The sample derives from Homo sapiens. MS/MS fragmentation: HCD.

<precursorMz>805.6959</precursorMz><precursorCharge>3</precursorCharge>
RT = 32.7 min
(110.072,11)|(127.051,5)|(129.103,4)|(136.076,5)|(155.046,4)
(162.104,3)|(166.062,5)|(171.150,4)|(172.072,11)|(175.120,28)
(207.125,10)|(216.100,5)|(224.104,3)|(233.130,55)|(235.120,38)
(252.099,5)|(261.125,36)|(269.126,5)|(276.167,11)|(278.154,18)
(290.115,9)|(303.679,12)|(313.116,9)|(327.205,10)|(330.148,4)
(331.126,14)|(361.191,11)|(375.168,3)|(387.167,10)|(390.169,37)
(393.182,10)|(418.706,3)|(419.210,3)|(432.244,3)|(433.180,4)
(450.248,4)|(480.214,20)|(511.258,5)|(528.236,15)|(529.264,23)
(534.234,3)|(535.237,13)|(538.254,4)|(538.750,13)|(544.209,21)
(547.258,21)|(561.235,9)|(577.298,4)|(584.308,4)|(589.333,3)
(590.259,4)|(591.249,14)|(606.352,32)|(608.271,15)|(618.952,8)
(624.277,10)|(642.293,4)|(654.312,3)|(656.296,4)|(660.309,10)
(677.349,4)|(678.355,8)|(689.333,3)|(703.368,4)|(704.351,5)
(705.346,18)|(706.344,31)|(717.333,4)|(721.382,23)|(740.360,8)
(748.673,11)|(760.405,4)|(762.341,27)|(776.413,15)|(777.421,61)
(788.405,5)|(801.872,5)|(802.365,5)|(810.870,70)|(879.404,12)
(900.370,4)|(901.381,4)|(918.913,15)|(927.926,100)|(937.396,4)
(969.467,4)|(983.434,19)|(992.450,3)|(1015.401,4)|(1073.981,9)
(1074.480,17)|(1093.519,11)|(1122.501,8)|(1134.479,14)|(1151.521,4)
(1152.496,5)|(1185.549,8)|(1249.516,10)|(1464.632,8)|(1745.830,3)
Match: GNPYEPHPSEVDQEDDQFRR - 0.99
Error: +5.6 ppm | Intensity explained: 60% | Protein's organism: Homo sapiens | Measured neutral mass: 2414.066 Da | Order not fixed by the main ion series: G1-N2, S9-E10, V11-D12, Q13-E14, Q17-R19
Annotation: 110.07 (immonium H); 136.08 (immonium Y); 155.05 (b2-NH3); 172.07 (b2); 175.12 (y1); 207.13 (int(PH-CO)); 233.13 (int(PY-CO)); 235.12 (int(PH)); 252.10 (b3-NH3); 261.13 (int(PY)); 269.13 (b3); 303.68 (y4++); 361.19 (y5++); 375.17 (int(NPY)); 390.17 (int(PYE)); 418.71 (y6++); 528.24 (int(PSEVD)); 538.25 (y8-H2O++); 538.75 (y8-NH3++); 544.21 (b5-NH3); 547.26 (y8++); 561.24 (b5); 589.33 (y4-NH3); 606.35 (y4); 624.28 (int(PYEPH)); 654.31 (y10++); 656.30 (int(PSEVDQ)); 703.37 (y5-H2O); 704.35 (y5-NH3); 721.38 (y5); 748.67 (y18+++); 762.34 (y12++); 801.87 (y13-H2O++); 802.37 (y13-NH3++); 810.87 (y13++); 879.40 (y14++); 918.91 (y15-H2O++); 927.93 (y15++); 983.43 (y16-H2O++); 992.45 (y16++); 1073.98 (y17++); 1074.48 (y17++ iso1); 1093.52 (y8); 1122.50 (y18++)